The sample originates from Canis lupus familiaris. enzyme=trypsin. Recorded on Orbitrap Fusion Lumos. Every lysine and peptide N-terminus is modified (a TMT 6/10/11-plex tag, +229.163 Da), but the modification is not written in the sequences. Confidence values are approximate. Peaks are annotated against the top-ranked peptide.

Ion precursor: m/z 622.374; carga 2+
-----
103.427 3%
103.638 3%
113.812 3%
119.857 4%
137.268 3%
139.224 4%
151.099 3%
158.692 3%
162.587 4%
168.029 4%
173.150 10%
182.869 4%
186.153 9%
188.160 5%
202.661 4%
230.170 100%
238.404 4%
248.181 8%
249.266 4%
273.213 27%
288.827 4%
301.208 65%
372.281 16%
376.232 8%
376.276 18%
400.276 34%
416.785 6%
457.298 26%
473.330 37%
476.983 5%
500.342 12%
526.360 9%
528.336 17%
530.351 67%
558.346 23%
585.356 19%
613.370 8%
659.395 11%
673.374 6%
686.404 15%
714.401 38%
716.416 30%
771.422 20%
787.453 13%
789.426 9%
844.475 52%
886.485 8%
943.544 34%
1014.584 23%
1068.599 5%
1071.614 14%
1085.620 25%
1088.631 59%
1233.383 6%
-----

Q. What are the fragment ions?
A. 230.170 is cleaved tag, 273.213 is a1, 301.208 is b1, 372.281 is a2, 376.276 is y1, 400.276 is b2, 457.298 is b3, 473.330 is y2, 500.342 is a4, 528.336 is b4, 530.351 is y3, 585.356 is b5, 613.370 is parent-H2O++, 659.395 is y4, 686.404 is a6, 714.401 is b6, 716.416 is y5, 771.422 is b7, 787.453 is y6, 844.475 is y7, 943.544 is y8

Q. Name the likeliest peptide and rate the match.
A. AVGAGEGPK (prob. 99%)

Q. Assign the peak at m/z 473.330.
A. Peak m/z 473.330 -> y2: the last 2 residues (PK), charge 1+.

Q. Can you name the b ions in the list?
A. b1, b2, b3, b4, b5, b6 and b7.

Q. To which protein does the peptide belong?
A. Apolipoprotein B receptor (A0A8C0LXP7), residues 1000 to 1008 (other genes whose proteins hold it: 4).

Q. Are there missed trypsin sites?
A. Missed sites: 0.